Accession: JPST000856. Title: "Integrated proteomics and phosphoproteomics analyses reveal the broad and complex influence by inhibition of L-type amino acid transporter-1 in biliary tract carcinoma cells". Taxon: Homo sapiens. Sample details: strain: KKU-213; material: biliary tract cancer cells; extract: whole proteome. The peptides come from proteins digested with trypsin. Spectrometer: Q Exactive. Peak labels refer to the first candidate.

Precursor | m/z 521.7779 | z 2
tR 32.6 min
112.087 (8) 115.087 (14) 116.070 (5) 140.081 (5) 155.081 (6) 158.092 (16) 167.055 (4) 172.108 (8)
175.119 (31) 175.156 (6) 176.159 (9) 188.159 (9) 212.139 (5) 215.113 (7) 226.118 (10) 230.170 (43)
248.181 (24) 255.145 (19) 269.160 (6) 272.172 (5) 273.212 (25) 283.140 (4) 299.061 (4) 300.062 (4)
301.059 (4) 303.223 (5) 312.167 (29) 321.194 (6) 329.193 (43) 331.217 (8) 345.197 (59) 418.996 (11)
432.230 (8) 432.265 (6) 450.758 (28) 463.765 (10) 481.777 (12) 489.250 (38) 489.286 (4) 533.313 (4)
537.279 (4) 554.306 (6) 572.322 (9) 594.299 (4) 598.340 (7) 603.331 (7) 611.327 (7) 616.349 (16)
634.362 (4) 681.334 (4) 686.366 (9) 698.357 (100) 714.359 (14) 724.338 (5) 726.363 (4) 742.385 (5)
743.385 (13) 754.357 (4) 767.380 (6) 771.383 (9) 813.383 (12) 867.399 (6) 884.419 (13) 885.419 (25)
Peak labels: 175.119 y1 | 272.172 y2 | 329.193 y3 | 554.306 y5 | 611.327 y6 | 698.357 y7 | 345.197 b1 | 432.230 b2 | 489.250 b3 | 714.359 b5 | 771.383 b6 | 158.092 y1-NH3 | 255.145 y2-NH3 | 312.167 y3-NH3 | 537.279 y5-NH3 | 594.299 y6-NH3 | 681.334 y7-NH3 | 754.357 b6-NH3 | 686.366 a5 | 743.385 a6 | 155.081 GP internal | 226.118 PQ internal | 283.140 GPQ internal | 112.087 imm(R-NH3) | 230.170 tag ion
Best match: (tmt)-N(deam)SGPQGPR 0.99
Modifications: a TMT 6/10/11-plex tag on the N-terminus and deamidation on N1 | Molecular formula: C40[13C]4H72N13[15N]O15 | Monoisotopic mass: 1041.5406 Da | Precursor error: +0.6 ppm | Cleavages seen: 6 of 7 | Protein's organism: Homo sapiens | Neutral mass: 1041.541 Da | Order not shown by the fragments: P4-Q5